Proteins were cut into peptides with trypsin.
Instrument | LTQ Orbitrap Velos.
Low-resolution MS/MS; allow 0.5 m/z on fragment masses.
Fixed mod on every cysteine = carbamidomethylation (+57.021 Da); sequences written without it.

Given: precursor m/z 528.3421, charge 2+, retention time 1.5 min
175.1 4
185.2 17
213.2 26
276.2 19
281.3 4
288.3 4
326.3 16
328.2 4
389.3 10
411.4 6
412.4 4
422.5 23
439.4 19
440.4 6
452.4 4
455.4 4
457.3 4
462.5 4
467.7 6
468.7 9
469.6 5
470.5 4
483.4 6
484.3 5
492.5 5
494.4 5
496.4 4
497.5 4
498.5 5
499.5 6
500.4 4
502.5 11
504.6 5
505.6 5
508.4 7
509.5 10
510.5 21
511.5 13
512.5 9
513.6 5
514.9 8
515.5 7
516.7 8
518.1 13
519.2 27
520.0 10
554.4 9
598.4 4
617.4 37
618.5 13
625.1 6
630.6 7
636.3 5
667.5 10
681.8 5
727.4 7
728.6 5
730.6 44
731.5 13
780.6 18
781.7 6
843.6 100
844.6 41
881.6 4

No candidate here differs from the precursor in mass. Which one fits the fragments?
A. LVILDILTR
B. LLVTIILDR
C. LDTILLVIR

Candidate A: LVILDILTR.

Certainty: confident, 99%
Fragment assignments:
175.1: y1
276.2: y2
389.3: y3
502.5: y4
617.4: y5
730.6: y6
843.6: y7
422.5: y7++
213.2: b2
326.3: b3
439.4: b4
554.4: b5
667.5: b6
780.6: b7
881.6: b8
185.2: a2
411.4: a4
440.4: b4 iso1
618.5: y5 iso1
731.5: y6 iso1
781.7: b7 iso1
844.6: y7 iso1